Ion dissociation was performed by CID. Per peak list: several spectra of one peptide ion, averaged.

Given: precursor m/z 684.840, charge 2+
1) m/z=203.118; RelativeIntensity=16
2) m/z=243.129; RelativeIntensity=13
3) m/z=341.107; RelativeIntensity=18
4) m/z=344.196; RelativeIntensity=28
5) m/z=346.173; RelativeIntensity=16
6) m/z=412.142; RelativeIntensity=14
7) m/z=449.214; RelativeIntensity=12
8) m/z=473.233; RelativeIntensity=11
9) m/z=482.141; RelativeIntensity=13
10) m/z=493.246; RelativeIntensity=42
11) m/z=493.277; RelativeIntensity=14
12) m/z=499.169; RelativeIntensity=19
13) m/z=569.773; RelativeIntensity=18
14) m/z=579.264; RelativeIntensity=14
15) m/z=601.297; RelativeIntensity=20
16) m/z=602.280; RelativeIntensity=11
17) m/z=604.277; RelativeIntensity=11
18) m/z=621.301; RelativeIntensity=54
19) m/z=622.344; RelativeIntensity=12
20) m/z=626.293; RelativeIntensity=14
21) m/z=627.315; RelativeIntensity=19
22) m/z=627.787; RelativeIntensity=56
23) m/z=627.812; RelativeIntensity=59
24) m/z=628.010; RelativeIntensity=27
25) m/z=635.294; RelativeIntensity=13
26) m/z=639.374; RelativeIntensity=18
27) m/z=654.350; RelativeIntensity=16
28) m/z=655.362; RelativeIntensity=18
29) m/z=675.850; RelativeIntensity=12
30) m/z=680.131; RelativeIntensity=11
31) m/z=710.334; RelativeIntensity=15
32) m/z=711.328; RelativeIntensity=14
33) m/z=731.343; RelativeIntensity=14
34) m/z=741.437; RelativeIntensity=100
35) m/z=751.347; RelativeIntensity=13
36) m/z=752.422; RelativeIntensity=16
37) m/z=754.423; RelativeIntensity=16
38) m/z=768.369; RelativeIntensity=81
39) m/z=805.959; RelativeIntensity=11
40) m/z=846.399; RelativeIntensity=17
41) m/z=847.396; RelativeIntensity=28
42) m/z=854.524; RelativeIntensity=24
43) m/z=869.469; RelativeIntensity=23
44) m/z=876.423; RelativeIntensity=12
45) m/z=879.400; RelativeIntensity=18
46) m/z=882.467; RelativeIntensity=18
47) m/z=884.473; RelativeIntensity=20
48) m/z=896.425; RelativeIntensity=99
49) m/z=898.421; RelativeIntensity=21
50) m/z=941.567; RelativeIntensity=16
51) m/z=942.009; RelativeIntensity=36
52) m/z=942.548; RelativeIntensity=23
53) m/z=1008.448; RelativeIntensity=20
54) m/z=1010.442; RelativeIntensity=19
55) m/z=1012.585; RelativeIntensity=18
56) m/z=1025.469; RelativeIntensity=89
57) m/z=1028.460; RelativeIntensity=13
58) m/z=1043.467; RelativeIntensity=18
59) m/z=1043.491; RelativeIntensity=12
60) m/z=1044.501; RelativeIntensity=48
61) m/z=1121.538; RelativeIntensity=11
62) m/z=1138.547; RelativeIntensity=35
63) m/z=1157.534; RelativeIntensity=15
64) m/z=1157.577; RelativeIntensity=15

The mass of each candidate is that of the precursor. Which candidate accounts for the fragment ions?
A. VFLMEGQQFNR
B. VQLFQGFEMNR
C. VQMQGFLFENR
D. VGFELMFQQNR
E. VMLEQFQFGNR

E = VMLEQFQFGNR. Totals of matched b and y ions: 1 for A, 2 for B, 2 for C, 1 for D and 13 for E.

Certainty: high
Peaks accounted for:
mz,ion
203.118,a2
243.129,internal-LE
344.196,b3
346.173,y3
473.233,b4
493.246,y4
569.773,y9++
601.297,b5
604.277,y5-NH3
621.301,y5
626.293,y10-H2O++
635.294,y10++
731.343,b6-NH3
751.347,y6-NH3
768.369,y6
876.423,b7
879.400,y7-NH3
896.425,y7
1008.448,y8-NH3
1025.469,y8
1121.538,y9-NH3
1138.547,y9